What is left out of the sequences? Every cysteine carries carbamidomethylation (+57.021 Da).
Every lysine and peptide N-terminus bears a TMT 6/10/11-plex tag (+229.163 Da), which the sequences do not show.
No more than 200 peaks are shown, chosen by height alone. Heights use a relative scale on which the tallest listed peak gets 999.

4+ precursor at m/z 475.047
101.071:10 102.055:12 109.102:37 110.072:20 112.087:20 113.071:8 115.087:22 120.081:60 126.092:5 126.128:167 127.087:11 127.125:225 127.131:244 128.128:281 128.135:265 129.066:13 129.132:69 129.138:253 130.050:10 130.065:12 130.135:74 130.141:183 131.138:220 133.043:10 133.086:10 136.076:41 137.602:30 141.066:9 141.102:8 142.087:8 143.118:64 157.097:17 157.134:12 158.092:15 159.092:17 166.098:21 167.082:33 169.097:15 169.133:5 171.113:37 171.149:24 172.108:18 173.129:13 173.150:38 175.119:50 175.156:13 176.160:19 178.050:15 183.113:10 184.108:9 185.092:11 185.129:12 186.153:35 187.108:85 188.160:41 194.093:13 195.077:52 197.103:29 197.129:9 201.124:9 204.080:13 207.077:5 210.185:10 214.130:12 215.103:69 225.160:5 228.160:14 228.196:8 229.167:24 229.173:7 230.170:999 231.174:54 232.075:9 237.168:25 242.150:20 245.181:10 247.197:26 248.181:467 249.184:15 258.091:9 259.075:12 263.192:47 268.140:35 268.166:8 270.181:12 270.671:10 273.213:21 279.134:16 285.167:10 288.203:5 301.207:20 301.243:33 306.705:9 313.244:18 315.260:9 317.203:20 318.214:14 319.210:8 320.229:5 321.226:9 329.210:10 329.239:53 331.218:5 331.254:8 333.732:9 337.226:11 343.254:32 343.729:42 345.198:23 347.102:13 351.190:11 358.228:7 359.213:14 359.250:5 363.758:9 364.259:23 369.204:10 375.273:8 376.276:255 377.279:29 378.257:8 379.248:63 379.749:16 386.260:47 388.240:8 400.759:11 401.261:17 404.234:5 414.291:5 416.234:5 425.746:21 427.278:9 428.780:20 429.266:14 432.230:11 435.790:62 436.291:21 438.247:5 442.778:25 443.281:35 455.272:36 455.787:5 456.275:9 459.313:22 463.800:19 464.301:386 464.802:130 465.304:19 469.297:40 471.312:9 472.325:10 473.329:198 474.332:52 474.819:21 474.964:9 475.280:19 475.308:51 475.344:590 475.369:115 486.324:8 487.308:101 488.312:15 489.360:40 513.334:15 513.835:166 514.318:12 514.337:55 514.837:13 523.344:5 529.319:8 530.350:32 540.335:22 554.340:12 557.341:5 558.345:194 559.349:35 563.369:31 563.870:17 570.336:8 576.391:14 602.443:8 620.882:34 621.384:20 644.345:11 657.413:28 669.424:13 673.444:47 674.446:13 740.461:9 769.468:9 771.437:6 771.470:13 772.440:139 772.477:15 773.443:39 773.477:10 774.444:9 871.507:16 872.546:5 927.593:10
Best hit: VGTAVDVVGLAGRPK
Match confidence: 0.99
PTMs: only the fixed ones
Formula: C79[13C]8H151N21[15N]2O23
Bond coverage: 13 of 14
Order taken from the database: G12-R13
Interpreted peaks:
| m/z | ion |
|---|---|
| 230.17 | cleaved tag |
| 464.30 | y7²⁺ |
| 128.13 | reporter |
| 128.14 | reporter |
| 376.28 | y1 |
| 129.14 | reporter |
| 127.13 | reporter |
| 127.13 | reporter |
| 131.14 | reporter |
| 473.33 | y2 |
| 558.35 | b4 |
| 130.14 | reporter |
| 126.13 | reporter |
| 513.84 | y8²⁺ |
| 772.44 | b6 |
| 464.80 | y7²⁺ M+1 |
| 487.31 | b3 |
| 130.14 | reporter |
| 129.13 | reporter |
| 379.25 | y5²⁺ |
| 435.79 | y6²⁺ |
| 514.34 | y8²⁺ M+1 |
| 231.17 | cleaved tag M+1 |
| 329.24 | b1 |
| 474.33 | y2 M+1 |
| 386.26 | b2 |
| 343.73 | y4²⁺ |
| 469.30 | b3-H2O |
| 773.44 | b6 M+1 |
| 559.35 | b4 M+1 |
| 620.88 | y10²⁺ |
| 301.24 | a1 |
| 530.35 | a4 |
| 563.37 | y9²⁺ |
| 377.28 | y1 M+1 |
| 657.41 | b5 |
| 237.17 | y2²⁺ |
| 459.31 | a3 |
| 540.34 | b4-H2O |
| 436.29 | y6²⁺ M+1 |
| 621.38 | y10²⁺ M+1 |
| 242.15 | internal GLA |
| 112.09 | Imm-R-NH3 |
| 465.30 | y7²⁺ M+2 |
| 563.87 | y9²⁺ M+1 |
| 379.75 | y5²⁺ M+1 |
| 871.51 | b7 |
| 488.31 | b3 M+1 |
| 669.42 | y4-NH3 |
| 514.84 | y8²⁺ M+2 |
| 270.18 | internal VGL |
| 927.59 | y7 |
| 285.17 | internal AGR |
| 740.46 | y5-NH3 |
| 427.28 | y6-NH3²⁺ |
| 774.44 | b6 M+2 |
| 306.71 | y3-NH3²⁺ |
| 455.79 | y7-NH3²⁺ |
| 359.25 | y1-NH3 |

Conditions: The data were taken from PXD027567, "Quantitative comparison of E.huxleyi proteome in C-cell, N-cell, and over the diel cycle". Sample species: Emiliania huxleyi. The protease here was trypsin. The instrument was Q Exactive HF, and the fragmentation method was HCD.